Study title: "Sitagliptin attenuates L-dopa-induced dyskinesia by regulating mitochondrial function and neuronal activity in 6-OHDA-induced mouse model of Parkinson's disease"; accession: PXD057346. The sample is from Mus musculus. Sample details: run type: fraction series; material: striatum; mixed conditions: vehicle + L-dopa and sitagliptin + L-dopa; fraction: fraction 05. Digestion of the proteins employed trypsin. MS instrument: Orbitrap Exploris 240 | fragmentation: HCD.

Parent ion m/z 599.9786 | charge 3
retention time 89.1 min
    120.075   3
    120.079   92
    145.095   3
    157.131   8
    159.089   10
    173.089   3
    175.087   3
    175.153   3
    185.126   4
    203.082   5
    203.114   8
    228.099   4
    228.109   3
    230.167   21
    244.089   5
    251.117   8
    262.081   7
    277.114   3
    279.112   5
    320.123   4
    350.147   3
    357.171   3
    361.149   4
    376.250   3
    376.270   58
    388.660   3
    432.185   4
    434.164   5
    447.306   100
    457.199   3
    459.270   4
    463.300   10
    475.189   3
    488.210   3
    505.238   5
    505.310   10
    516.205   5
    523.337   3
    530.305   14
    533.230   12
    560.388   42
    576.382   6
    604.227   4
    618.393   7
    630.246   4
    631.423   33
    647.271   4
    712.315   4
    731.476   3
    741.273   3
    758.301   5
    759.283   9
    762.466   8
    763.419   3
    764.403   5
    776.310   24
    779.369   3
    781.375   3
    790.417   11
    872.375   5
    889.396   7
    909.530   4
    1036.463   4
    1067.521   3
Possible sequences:
- TAM[Oxidation]NVNEIFMAIAK[TMT6plex] (99%)
Modified residues: oxidation on M3 and a TMT 6/10/11-plex tag on K14
Theoretical neutral mass: 1796.9368 Da
Precursor mass error: -12.7 ppm
Cleavages seen: 12 of 13
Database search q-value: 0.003
Protein match: Ras-related protein Rab-5C (Rab5c, P35278)
Residues: 167-180
Observed mass: 1796.914 Da
Order not shown by the fragments: T1-A2
Identified fragments:
- 376.270: y1
- 447.306: y2
- 560.388: y3
- 631.423: y4
- 762.466: y5
- 909.530: y6
- 173.089: b2
- 320.123: b3
- 434.164: b4
- 533.230: b5
- 647.271: b6
- 776.310: b7
- 889.396: b8
- 1036.463: b9
- 516.205: b5-NH3
- 630.246: b6-NH3
- 712.315: b7-CH4SO
- 758.301: b7-H2O
- 759.283: b7-NH3
- 872.375: b8-NH3
- 145.095: a2
- 505.238: a5
- 157.131: int. AI-CO
- 175.087: int. MA-CO
- 185.126: int. AI
- 203.082: int. MA
- 244.089: int. NE
- 251.117: int. FM-CO
- 262.081: int. M[Oxidation]N
- 279.112: int. FM
- 350.147: int. FMA
- 357.171: int. NEI
- 361.149: int. M[Oxidation]NV
- 432.185: int. AM[Oxidation]NV
- 457.199: int. NVNE
- 475.189: int. M[Oxidation]NVN
- 120.079: F immonium
- 230.167: intact tag